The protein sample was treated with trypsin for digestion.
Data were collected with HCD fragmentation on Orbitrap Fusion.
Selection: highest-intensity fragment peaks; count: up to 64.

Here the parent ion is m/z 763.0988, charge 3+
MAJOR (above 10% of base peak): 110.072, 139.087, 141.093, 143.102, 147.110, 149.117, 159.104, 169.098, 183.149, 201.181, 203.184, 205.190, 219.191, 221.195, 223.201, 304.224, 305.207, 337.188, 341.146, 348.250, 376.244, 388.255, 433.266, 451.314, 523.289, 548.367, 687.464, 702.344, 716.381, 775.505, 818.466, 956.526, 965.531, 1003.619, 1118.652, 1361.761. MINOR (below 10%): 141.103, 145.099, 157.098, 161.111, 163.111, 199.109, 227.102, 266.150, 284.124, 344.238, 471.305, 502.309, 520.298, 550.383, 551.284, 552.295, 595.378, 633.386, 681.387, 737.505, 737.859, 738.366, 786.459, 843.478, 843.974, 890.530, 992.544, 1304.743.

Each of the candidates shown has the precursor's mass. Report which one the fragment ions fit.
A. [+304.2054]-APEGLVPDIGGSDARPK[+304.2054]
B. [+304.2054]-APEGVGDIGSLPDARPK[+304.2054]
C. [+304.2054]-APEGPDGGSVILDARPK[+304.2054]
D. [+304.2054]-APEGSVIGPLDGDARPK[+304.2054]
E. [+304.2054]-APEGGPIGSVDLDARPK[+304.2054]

E, i.e. [+304.2054]-APEGGPIGSVDLDARPK[+304.2054]. b and y ions matched to peaks: 8 for A, 8 for B, 10 for C, 8 for D and 16 for E.

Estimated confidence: 0.99
Matched peaks:
- 284.124: int(PEG)
- 341.146: int(PEGG)
- 348.250: a1
- 376.244: b1
- 388.255: y4++
- 451.314: y1
- 502.309: y6++
- 548.367: y2
- 681.387: y10++
- 716.381: b5
- 775.505: y4
- 786.459: y12++
- 843.478: y14++
- 843.974: y14++ isotope
- 890.530: y5
- 956.526: y16++
- 965.531: b8-H2O
- 1003.619: y6
- 1118.652: y7
- 1304.743: y9
- 1361.761: y10